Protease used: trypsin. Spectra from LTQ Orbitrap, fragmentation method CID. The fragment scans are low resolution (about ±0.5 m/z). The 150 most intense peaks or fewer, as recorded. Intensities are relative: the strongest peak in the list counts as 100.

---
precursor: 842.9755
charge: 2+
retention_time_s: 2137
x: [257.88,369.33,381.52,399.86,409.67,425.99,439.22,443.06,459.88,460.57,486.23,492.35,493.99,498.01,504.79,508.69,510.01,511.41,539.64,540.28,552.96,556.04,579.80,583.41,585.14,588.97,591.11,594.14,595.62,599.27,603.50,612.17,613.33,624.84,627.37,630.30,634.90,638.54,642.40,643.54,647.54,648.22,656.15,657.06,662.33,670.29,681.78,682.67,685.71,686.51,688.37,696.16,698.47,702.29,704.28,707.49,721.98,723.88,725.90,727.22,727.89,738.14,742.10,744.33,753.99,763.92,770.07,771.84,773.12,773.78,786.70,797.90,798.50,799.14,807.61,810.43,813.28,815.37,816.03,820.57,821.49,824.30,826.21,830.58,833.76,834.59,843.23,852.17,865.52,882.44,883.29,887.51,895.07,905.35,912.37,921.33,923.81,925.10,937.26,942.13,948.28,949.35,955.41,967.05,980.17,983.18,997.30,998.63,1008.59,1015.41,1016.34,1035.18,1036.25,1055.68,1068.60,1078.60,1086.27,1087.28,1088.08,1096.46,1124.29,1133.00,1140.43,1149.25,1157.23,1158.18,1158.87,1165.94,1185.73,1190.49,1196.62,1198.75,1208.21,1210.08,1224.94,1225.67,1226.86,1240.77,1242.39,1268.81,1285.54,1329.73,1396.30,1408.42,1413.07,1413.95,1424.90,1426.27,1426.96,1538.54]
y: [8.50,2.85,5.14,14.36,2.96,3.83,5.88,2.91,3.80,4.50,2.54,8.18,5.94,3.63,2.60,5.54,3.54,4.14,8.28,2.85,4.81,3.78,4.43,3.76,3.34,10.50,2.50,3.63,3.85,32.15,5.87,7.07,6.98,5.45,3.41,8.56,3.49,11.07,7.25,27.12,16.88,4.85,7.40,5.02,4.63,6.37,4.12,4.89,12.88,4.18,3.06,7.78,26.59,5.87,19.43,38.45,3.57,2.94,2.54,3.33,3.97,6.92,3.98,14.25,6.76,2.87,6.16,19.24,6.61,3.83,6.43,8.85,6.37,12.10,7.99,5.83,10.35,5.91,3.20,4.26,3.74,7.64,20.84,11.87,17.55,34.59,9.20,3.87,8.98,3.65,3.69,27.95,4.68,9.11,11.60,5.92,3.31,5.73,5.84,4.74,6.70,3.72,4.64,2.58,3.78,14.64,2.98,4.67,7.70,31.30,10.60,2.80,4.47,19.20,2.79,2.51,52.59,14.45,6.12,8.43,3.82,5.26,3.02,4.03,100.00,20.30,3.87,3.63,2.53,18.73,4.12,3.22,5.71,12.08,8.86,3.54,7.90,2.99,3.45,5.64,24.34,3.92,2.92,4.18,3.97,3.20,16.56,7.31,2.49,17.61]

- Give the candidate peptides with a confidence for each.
  1. AAEQKAAQNALESLIK 99%

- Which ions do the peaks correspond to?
  1157.23 y11; 1086.27 y10; 707.49 y13++; 834.59 parent-NH3++; 599.27 b6; 1015.41 y9; 887.51 y8; 1285.54 y12; 1158.18 y11 isotope; 771.84 y14++; 1538.54 b15; 833.76 parent-H2O++; 983.18 b10; 1087.28 y10 isotope; 399.86 b4; 912.37 b9; 1016.34 y9 isotope; 588.97 y5; 1096.46 b11; 773.12 y7; 702.29 y6; 1408.42 b14-NH3; 510.01 b5-H2O; 997.30 y9-H2O; 443.06 y4-NH3

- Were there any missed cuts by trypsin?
  Uncut after K5; total 1.

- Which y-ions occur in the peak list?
  y5, y6, y7, y8, y9, y10, y11, y12, y13 and y14.

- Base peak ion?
  m/z 1157.23 is labelled y11, which refers to the last 11 residues (AAQNALESLIK), charge 1+.

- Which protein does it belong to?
  Ribonuclease 3 (rnc, A0A2T5IAF0), residues 214 to 229.